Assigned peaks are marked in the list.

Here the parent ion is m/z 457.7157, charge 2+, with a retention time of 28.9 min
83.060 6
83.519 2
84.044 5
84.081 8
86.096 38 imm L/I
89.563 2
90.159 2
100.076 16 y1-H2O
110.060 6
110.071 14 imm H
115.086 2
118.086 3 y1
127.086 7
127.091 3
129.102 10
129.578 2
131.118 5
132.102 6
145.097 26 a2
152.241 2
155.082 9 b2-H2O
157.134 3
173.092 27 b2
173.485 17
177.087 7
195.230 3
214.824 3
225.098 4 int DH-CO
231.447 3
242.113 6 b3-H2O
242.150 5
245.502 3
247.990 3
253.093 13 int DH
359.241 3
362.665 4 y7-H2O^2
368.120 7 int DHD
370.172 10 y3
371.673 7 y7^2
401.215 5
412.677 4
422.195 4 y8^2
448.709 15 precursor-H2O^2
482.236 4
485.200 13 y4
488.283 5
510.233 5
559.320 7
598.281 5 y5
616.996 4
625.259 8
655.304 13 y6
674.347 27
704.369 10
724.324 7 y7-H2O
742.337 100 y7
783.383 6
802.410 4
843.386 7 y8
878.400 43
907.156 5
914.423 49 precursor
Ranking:
1. ATSGLDHDV (0.99)
Chemical formula: C37H59N11O16
Share of listed intensity explained: 61%
Bond coverage: 7 of 8
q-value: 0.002
Precursor neutral mass: 913.417 Da

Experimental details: organism=Homo sapiens. Sample details: run type: fraction series; strain: SK-N-MC expressing HLA-A*02:01; material: cells; health: Ewing sarcoma; treatment: untreated; extract: HLA class I peptides (bb7.2 immunoprecipitation); fraction: 1. Protease: none. The instrument was Orbitrap Fusion.